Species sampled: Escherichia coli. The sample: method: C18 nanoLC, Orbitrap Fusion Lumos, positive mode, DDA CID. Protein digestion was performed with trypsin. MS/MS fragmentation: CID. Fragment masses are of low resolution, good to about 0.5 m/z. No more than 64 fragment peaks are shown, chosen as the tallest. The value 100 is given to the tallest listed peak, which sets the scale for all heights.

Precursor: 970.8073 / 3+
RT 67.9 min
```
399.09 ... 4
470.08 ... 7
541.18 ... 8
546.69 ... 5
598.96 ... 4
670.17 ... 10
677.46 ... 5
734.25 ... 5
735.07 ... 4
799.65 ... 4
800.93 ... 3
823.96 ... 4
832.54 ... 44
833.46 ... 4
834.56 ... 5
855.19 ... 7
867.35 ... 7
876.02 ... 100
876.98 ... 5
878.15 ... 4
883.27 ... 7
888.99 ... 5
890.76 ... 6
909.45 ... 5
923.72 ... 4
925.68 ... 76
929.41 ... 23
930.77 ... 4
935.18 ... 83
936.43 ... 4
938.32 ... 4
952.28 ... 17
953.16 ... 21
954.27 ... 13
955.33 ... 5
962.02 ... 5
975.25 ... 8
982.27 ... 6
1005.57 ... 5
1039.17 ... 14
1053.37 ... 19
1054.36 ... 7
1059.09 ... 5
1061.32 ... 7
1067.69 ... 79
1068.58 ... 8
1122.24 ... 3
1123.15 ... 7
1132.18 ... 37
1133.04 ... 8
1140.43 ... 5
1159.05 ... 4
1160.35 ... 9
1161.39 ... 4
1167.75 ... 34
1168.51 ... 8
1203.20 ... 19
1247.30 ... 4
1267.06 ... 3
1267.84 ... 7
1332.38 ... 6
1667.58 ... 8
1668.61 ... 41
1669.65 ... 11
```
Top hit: no reliable match
Measured neutral mass: 2909.400 Da